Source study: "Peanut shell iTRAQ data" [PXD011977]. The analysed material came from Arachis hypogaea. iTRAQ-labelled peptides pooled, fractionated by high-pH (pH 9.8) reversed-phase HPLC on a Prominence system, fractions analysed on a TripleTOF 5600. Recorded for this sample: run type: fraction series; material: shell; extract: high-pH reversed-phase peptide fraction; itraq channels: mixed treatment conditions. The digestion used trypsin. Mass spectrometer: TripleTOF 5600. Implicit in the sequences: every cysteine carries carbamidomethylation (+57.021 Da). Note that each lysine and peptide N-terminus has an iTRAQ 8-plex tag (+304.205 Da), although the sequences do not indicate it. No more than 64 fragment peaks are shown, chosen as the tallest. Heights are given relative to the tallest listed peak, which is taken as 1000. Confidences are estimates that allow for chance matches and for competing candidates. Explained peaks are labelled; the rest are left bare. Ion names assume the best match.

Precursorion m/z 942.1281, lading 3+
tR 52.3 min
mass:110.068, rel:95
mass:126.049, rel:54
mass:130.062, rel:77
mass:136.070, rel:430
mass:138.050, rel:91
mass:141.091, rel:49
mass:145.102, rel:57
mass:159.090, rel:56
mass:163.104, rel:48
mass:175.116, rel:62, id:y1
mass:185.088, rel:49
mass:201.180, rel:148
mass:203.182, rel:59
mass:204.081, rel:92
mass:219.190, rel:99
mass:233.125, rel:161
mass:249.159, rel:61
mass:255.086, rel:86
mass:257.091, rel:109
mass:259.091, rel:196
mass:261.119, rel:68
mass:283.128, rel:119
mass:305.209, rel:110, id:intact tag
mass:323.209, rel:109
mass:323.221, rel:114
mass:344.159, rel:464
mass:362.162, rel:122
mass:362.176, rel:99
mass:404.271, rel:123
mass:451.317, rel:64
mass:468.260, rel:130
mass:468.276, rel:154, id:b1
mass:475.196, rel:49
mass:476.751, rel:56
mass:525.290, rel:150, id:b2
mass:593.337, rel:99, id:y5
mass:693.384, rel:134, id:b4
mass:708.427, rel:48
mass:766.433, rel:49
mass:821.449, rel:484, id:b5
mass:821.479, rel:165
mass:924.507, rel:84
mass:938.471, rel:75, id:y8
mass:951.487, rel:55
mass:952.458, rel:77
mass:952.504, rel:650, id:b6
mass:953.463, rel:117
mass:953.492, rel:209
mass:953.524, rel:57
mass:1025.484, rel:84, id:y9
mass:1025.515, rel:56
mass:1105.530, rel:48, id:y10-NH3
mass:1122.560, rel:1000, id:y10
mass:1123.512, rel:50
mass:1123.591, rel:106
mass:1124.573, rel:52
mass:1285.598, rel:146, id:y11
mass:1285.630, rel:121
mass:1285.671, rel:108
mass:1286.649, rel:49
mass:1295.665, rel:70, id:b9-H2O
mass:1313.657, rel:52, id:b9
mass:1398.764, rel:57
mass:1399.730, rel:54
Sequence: YGPAQMPYTLLYPSSEEGLTFR (near certain, 99%)
Modifications: only the fixed ones | Calculated mass: 2823.4096 Da | Explained intensity: 40% | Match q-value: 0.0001 | Observed mass: 2823.362 Da | Order not fixed by the main ion series: P3-A4, P7-T9, S15-E17, G18-F21